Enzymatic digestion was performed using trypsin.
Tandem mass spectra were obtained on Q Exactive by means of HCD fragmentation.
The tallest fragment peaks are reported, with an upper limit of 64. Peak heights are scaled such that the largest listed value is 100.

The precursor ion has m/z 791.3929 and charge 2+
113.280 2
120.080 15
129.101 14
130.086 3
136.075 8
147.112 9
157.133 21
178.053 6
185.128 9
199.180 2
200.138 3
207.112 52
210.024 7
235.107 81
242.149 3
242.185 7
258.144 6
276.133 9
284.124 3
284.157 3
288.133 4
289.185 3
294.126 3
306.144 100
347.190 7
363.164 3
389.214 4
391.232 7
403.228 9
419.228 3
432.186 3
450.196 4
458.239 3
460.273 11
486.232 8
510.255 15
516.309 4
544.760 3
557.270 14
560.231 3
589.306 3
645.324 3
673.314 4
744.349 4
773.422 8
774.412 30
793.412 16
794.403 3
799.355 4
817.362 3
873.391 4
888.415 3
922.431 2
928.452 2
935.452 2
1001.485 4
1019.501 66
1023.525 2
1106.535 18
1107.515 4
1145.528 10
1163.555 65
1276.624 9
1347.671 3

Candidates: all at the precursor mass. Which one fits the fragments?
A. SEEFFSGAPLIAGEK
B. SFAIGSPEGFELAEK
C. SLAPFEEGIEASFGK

Option B.

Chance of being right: 99%
Peak annotations: {"b3": 306.144, "b2": 235.107, "y9": 1019.501, "y11": 1163.555, "a2": 207.112, "AI-CO internal": 157.133, "y10": 1106.535, "y7": 793.412, "immonium F": 120.080, "y9++": 510.255, "y1-H2O": 129.101, "y4": 460.273, "y11-H2O": 1145.528, "y1": 147.112, "y12": 1276.624, "AI internal": 185.128, "y3": 347.190, "a4": 391.232, "y2-H2O": 258.144, "y9-H2O": 1001.485, "b3-H2O": 288.133, "FAIG internal": 389.214, "PEGFEL internal": 673.314, "b5-H2O": 458.239, "b4": 419.228, "y1-NH3": 130.086, "y10-H2O++": 544.760, "PEGFE internal": 560.231, "y13": 1347.671, "PEG internal": 284.124, "AIG internal": 242.149}